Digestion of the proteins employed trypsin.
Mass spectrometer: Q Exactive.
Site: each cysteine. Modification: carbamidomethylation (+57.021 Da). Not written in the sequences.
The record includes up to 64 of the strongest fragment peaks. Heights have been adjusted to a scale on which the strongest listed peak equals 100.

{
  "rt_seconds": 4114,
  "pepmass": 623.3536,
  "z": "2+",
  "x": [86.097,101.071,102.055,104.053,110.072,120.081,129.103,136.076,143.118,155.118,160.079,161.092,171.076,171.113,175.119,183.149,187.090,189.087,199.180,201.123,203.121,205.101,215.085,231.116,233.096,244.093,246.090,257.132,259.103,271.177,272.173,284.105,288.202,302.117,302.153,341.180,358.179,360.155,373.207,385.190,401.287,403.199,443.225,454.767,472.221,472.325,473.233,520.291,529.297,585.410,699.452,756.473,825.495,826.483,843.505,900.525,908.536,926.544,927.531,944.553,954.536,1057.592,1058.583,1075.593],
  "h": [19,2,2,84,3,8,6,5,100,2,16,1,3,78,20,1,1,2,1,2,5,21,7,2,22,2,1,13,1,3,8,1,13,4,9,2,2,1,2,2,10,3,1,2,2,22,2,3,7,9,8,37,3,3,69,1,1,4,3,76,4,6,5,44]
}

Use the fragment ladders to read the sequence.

The uncharged mass of the precursor at m/z 623.3536 (2+) is 1244.693 Da.

Here is the y series, read from the C-terminus and starting from water plus a proton (19.018):
y1 175.119: +156.101 = R
y2 288.202: +113.083 = L/I
y3 401.287: +113.085 = L/I
y4 472.325: +71.038 = A
y5 585.410: +113.085 = L/I
y6 699.452: +114.042 = N
y7 756.473: +57.021 = G
y8 843.505: +87.032 = S
y9 944.553: +101.048 = T
y10 1075.593: +131.040 = M
Remaining mass between the last y ion and MH+: 170.11 = a gap that fits A + V, or G + L/I (order open)

Reading the b ions from the N-terminus, with a proton (1.007) as the start:
b2 171.113: +170.106 = a gap that fits A + V, or G + L/I (order open)
b3 302.153: +131.040 = M
b4 403.199: +101.046 = T

From these steps alone: [170.106 Da]MTSGNLALLR. L stands for leucine or isoleucine, which have the same mass.

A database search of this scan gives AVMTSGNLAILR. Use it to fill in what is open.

- AV: calculated 170.106, observed 170.106
The peptide's calculated mass is 1244.691 Da.

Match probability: 99%
Peak annotations: y(1) 175.119, y(2) 288.202, y(3) 401.287, y(4) 472.325, y(5) 585.410, y(6) 699.452, y(7) 756.473, y(8) 843.505, y(9) 944.553, y(10) 1075.593, b(2) 171.113, b(3) 302.153, b(4) 403.199, y(2)-17 271.177, y(8)-18 825.495, y(8)-17 826.483, y(9)-18 926.544, y(9)-17 927.531, y(10)-18 1057.592, y(10)-18(2+) 529.297, b(4)-18 385.190, b(5)-18 472.221, a(2) 143.118, internal TS-28 161.092, internal TS-18 171.076, internal TS 189.087, internal VM-28 203.121, internal MT-28 205.101, internal MT-18 215.085, internal VM 231.116, internal MT 233.096, internal SGN 259.103, Imm-L/I 86.097, Imm-M 104.053